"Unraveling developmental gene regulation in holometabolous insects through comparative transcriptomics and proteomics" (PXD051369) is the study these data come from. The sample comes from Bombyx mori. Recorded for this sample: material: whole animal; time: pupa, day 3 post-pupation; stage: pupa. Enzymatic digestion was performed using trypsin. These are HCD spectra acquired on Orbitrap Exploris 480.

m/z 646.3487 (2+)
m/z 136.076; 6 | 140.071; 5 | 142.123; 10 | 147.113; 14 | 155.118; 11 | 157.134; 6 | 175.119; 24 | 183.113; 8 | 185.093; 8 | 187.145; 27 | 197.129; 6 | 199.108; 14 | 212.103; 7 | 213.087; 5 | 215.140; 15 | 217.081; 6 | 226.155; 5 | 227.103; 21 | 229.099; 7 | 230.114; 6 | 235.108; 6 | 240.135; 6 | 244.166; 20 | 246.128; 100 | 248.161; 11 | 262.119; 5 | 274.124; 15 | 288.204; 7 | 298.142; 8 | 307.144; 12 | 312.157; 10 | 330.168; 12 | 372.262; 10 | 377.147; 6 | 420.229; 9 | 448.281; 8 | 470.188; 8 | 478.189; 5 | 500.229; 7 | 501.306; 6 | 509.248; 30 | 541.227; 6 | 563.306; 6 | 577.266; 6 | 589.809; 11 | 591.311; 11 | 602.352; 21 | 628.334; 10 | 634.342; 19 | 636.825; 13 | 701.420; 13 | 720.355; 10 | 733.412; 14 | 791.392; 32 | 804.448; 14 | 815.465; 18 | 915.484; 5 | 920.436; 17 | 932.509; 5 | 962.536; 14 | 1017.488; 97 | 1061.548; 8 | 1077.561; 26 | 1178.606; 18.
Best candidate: ITDFNVTEKPK, almost certain, 99%
PTMs: none; Formula: C58H94N14O19; Backbone bonds with an ion: 10 of 10; Measured neutral mass: 1290.683 Da
Ions assigned: y1 = 147.113; a2 = 187.145; b2-H2O = 197.129; b2 = 215.140; y2-H2O = 226.155; y2 = 244.166; b3-H2O = 312.157; b3 = 330.168; y3 = 372.262; internal DFN = 377.147; y4 = 501.306; y10^2+ = 589.809; y5 = 602.352; y6 = 701.420; b7 = 791.392; y7 = 815.465; b8 = 920.436; y8 = 962.536; y9 = 1077.561; y10 = 1178.606
Likely interfering peptide: QTEQAVADSLTK, charge 2, m/z 645.83; its peaks: b2 = 230.114; y2 = 248.161; y4 = 448.281; y5 = 563.306; y6 = 634.342; y7 = 733.412; y8 = 804.448; y9 = 932.509; y10 = 1061.548